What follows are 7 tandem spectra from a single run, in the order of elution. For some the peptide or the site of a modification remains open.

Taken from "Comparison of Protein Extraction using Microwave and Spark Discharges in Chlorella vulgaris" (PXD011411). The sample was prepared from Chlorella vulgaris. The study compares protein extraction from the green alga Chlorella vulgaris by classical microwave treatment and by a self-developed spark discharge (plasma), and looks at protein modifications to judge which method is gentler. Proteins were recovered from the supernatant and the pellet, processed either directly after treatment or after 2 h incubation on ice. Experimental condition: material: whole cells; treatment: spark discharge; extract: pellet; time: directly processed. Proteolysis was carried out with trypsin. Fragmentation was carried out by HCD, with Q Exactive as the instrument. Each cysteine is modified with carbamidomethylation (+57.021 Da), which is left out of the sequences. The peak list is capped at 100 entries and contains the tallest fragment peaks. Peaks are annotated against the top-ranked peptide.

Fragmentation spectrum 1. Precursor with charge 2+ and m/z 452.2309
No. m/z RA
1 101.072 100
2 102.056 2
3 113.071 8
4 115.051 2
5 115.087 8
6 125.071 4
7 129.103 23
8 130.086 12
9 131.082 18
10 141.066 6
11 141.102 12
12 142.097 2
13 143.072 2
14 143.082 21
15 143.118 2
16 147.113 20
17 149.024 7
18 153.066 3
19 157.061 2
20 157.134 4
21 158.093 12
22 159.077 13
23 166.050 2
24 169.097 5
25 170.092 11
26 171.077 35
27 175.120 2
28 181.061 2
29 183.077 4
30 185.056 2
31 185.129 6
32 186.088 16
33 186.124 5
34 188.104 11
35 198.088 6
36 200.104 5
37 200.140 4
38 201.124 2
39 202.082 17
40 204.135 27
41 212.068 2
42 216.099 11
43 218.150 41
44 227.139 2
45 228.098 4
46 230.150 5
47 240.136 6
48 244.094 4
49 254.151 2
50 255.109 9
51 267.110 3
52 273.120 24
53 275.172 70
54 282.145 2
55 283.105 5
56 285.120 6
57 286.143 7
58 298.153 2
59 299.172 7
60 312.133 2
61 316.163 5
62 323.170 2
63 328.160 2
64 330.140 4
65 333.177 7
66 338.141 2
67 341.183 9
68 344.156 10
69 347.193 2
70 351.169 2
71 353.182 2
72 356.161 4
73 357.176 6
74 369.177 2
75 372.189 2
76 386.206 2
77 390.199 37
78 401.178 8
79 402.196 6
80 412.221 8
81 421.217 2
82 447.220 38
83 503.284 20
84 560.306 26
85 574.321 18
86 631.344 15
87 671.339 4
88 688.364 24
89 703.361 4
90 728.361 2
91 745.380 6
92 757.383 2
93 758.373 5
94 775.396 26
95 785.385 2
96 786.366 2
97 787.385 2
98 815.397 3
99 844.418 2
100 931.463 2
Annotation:
175.120	y1
574.321	y4
631.344	y5
688.364	y6
775.396	y7
216.099	b2
273.120	b3
330.140	b4
158.093	y1-NH3
671.339	y6-NH3
757.383	y7-H2O
758.373	y7-NH3
198.088	b2-H2O
255.109	b3-H2O
312.133	b4-H2O
101.072	a1
188.104	a2
202.082	SGG internal
Matches:
1. QSGGGRWR | 70%
2. none of these | 30%

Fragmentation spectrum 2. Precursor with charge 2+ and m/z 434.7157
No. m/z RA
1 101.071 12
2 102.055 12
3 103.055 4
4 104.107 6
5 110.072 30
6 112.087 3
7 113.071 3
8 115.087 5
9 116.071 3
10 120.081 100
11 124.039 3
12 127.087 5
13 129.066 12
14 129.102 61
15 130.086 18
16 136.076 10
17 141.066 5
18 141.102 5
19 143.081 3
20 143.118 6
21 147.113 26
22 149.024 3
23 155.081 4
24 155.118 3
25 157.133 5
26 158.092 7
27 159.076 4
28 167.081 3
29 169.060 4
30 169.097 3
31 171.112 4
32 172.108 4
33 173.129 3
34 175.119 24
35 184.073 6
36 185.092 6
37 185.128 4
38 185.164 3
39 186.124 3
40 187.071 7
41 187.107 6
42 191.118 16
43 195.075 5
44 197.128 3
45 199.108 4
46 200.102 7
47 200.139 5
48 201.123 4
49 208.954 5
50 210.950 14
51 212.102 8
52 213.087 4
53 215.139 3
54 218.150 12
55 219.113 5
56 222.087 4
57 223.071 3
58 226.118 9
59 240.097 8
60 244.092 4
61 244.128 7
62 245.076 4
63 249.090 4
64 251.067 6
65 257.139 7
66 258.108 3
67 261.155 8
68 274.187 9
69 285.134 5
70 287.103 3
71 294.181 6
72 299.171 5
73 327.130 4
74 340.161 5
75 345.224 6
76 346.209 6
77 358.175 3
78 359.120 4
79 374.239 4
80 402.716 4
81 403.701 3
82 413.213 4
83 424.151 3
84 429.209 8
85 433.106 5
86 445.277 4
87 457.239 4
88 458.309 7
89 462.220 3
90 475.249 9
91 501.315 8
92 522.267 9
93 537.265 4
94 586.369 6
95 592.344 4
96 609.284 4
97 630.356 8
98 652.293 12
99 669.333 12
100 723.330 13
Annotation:
147.113	y1
261.155	y2
374.239	y3
445.277	y4
592.344	y5
424.151	b3
129.102	y1-H2O
130.086	y1-NH3
244.128	y2-NH3
213.087	b2-CH4SO
249.090	a2
402.716	p-CH4SO(2+)
299.171	ALN internal
102.055	immonium E
120.081	immonium F
Matches:
1. M[+15.9949]EFALNK | 80%
2. none of these | 20%

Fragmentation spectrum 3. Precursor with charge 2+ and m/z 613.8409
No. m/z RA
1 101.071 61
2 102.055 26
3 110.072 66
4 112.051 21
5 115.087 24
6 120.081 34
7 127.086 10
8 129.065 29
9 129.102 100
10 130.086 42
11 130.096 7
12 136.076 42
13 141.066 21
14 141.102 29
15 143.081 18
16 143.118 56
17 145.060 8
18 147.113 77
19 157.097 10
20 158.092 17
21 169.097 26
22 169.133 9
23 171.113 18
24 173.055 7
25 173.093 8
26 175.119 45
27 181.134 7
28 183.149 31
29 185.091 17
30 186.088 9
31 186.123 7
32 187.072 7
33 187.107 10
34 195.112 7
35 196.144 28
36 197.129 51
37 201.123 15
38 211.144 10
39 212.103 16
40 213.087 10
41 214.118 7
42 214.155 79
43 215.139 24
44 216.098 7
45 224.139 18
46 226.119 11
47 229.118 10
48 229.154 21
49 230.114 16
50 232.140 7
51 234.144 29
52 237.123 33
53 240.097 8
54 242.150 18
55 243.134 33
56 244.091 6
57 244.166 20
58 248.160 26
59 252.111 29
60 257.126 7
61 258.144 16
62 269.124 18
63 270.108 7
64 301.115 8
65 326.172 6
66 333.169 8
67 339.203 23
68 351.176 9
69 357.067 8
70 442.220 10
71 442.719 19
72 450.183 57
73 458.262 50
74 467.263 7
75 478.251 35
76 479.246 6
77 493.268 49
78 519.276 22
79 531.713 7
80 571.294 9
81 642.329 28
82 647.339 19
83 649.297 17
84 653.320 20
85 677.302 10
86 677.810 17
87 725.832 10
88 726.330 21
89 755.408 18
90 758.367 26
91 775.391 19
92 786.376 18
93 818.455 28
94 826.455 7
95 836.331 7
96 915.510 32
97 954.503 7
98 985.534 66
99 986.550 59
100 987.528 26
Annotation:
147.113	y1
234.144	y2
519.276	y5
647.339	y6
775.391	y7
985.534	y9
493.268	y9(2+)
242.150	b2
339.203	b3
129.102	y1-H2O
130.086	y1-NH3
758.367	y7-NH3
224.139	b2-H2O
101.071	a1
214.155	a2
467.263	PLQQ internal
102.055	immonium E
Matches:
1. QLPLQQGEVSK | 95%

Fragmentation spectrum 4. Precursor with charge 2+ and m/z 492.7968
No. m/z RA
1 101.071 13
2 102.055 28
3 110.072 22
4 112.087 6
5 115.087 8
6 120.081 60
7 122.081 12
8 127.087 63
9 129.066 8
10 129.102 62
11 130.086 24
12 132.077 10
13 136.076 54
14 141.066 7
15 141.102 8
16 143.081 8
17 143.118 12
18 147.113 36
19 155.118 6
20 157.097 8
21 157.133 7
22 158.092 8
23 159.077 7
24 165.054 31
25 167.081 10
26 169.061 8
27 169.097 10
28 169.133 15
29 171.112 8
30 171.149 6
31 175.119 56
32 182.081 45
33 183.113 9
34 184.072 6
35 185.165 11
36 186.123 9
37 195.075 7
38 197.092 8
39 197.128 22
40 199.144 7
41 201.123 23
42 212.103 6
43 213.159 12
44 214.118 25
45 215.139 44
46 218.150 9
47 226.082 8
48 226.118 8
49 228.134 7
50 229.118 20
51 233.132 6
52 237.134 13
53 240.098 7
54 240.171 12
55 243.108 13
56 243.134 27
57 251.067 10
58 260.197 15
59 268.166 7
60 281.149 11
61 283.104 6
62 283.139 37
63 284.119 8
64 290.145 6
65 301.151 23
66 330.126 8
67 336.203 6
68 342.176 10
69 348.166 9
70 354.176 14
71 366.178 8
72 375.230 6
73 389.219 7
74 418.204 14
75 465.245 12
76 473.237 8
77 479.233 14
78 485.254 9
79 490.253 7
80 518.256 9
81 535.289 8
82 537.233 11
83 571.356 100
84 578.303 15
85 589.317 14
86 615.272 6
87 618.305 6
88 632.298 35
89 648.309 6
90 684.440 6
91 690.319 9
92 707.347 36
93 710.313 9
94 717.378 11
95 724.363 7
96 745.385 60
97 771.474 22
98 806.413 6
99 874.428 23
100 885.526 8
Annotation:
175.119	y1
375.230	y3
571.356	y5
684.440	y6
771.474	y7
214.118	b2
301.151	b3
158.092	y1-NH3
197.092	b2-NH3
283.139	b3-H2O
186.123	a2
112.087	immonium R-NH3
Matches:
1. VNSIPVVTR | 90%

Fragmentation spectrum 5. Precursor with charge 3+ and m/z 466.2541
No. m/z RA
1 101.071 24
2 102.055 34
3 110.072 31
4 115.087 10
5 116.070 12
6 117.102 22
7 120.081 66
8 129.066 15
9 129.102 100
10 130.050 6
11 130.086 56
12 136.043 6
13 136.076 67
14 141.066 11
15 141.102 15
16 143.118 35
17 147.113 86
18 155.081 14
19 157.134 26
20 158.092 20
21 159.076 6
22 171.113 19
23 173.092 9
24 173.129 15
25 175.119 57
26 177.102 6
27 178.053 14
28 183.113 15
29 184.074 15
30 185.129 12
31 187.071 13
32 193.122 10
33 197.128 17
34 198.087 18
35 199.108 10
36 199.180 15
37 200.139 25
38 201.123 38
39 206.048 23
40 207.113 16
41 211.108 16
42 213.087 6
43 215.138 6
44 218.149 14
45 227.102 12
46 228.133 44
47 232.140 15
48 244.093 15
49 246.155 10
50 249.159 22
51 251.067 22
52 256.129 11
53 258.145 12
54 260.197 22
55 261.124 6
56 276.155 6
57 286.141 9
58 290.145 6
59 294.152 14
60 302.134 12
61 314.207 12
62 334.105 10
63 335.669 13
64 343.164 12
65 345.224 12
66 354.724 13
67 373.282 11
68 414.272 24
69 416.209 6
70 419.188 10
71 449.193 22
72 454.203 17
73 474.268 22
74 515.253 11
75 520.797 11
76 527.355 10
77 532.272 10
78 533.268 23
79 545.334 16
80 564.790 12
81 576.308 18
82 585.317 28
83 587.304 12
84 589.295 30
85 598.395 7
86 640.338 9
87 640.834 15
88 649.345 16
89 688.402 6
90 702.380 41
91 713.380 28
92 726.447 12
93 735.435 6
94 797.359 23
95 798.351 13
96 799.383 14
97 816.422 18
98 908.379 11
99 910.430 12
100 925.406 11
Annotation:
147.113	y1
260.197	y2
373.282	y3
545.334	y5
520.797	y10(2+)
585.317	y11(2+)
649.345	y12(2+)
228.133	b2
129.102	y1-H2O
130.086	y1-NH3
713.380	y7-NH3
576.308	y11-H2O(2+)
640.338	y12-H2O(2+)
640.834	y12-NH3(2+)
211.108	b2-NH3
200.139	a2
244.093	AGD internal
286.141	GDL internal
101.071	immonium Q
102.055	immonium E
Matches:
1. VQEGRPNAGDLLK | 85%
2. none of these | 15%

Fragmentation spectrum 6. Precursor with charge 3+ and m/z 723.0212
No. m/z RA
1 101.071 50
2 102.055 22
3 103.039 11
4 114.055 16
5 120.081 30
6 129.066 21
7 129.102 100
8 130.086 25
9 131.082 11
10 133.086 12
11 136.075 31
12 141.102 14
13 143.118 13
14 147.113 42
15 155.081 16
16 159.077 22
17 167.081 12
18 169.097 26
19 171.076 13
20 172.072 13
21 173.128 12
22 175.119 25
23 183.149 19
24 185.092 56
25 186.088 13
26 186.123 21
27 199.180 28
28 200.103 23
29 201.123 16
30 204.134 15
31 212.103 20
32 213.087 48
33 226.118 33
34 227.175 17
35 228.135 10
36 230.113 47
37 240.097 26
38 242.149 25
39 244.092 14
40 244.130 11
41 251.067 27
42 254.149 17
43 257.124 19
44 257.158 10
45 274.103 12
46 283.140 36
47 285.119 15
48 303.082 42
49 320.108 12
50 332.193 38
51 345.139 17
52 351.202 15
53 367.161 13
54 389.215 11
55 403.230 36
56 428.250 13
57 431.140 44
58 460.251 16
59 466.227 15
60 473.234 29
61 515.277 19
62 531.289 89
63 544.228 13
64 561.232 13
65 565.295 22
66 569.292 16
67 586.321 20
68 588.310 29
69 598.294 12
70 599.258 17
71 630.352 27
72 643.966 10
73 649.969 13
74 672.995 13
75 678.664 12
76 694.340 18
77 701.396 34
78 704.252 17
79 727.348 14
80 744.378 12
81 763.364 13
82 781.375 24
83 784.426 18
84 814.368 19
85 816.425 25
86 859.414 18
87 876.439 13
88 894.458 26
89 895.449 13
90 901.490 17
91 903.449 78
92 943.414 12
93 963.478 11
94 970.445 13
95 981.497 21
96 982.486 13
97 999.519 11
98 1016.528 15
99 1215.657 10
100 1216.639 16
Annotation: -
Matches: unknown

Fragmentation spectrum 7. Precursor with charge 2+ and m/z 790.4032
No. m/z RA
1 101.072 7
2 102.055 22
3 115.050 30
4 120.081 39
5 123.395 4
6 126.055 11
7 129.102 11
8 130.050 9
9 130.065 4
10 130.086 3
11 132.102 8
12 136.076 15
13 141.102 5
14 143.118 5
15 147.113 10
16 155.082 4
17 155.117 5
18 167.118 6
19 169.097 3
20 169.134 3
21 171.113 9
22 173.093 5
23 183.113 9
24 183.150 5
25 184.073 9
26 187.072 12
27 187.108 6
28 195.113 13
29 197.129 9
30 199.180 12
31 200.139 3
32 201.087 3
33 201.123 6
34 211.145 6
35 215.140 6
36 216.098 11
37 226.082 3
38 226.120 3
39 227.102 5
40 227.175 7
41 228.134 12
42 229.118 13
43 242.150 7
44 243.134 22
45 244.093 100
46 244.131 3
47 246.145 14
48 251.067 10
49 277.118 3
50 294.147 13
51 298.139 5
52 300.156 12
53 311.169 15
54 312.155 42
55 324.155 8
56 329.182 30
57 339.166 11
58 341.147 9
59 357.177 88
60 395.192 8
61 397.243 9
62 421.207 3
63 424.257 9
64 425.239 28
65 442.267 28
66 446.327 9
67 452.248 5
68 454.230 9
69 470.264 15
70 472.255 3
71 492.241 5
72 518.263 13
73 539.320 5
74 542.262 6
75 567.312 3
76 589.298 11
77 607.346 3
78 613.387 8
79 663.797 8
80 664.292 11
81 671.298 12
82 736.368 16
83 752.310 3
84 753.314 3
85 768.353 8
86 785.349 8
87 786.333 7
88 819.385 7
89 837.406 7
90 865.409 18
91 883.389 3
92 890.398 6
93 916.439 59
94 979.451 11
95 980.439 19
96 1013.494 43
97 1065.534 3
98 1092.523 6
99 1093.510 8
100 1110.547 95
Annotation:
132.102	y1
246.145	y2
819.385	y7
916.439	y8
1013.494	y9
1110.547	y10
115.050	b2
244.093	b3
357.177	b4
470.264	b5
567.312	b6
228.134	y2-H2O
229.118	y2-NH3
1092.523	y10-H2O
1093.510	y10-NH3
226.082	b3-H2O
339.166	b4-H2O
452.248	b5-H2O
216.098	a3
329.182	a4
442.267	a5
539.320	a6
167.118	PP-CO internal
173.093	EA-CO internal
183.150	LP-CO internal
187.072	GE internal
195.113	PP internal
199.180	LL-CO internal
201.087	EA internal
211.145	LP internal
215.140	EL-CO internal
227.102	PE internal
227.175	LL internal
243.134	EL internal
277.118	FE internal
298.139	PEA internal
300.156	GEL internal
324.155	PPE internal
395.192	PPEA internal
421.207	PPPE internal
518.263	PPPPE internal
542.262	PPEAF internal
589.298	PPPPEA internal
102.055	immonium E
120.081	immonium F
Matches:
1. GGELLPPPPEAFENL | 98%